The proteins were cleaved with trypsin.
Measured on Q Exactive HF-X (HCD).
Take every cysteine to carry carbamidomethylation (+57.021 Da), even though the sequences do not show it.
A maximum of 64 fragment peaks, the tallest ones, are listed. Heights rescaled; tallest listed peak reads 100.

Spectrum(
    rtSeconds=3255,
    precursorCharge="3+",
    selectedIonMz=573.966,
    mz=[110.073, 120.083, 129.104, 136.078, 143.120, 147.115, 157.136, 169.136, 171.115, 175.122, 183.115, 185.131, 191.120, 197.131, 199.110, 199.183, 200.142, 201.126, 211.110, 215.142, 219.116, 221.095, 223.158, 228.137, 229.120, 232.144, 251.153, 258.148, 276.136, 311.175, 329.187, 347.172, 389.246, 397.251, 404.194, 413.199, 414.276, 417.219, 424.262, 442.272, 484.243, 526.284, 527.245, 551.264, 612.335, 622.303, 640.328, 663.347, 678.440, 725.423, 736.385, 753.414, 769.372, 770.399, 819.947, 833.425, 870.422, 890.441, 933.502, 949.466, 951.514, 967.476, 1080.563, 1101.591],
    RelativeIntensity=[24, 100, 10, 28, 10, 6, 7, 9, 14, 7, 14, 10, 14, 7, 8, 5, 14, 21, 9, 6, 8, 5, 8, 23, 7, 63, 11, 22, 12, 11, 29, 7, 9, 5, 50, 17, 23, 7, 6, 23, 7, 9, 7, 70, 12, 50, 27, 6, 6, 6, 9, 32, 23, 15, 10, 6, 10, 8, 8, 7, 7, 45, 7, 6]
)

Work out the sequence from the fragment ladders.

The neutral mass is 1718.876 Da for the 3+ precursor at m/z 573.966.

y ions, from the C-terminus, starting at water plus a proton (19.018):
y1 175.122: +156.104 = R
y2 232.144: +57.022 = G
y3 347.172: +115.028 = D
y4 404.194: +57.022 = G
y5 551.264: +147.070 = F
y6 622.303: +71.039 = A
y7 769.372: +147.069 = F
y8 870.422: +101.050 = T
y9 967.476: +97.054 = P
y10 1080.563: +113.087 = L/I
Gap from the last y ion to MH+: 639.32 = a gap (residues unknown)

b series, reading in from the N-terminus, initial value a proton (1.007):
b2 228.137: +227.130 = a gap, perhaps A + R, or L/I + N, or Q + V
b(n) 640.328: +412.191 = a gap (residues unknown)
b(n) 753.414: +113.086 = L/I
b(n) 951.514: +198.100 = a gap, perhaps P + T

Result: {227.130}{412.191}LPTFAFGDGR, incomplete where a mass is shown. Leu and Ile weigh the same, so both are written L.

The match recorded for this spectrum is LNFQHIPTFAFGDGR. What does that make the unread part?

The gap of 227.130 is LN, calculated 227.127.
The gap of 412.191 is FQH, calculated 412.186.
Whole peptide: calculated 1718.853 Da, measured 1718.876.

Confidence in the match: confident, 99%
Fragment ions:
120.083: Imm-F
551.264: y5
232.144: y2
404.194: y4
622.303: y6
967.476: y9
753.414: b6
640.328: b5
110.073: Imm-H
228.137: b2
769.372: y7
413.199: internal FQH
171.115: internal PT-CO
191.120: internal FA-CO
200.142: a2
612.335: a5
276.136: y5++
251.153: internal HI
870.422: y8
526.284: internal FQHI
211.110: b2-NH3
736.385: b6-NH3
199.110: internal PT
223.158: internal HI-CO
219.116: internal FA
933.502: b8-H2O
951.514: b8
175.122: y1
417.219: internal PTFA
949.466: y9-H2O
527.245: internal NFQH
1080.563: y10
484.243: y9++
347.172: y3
725.423: a6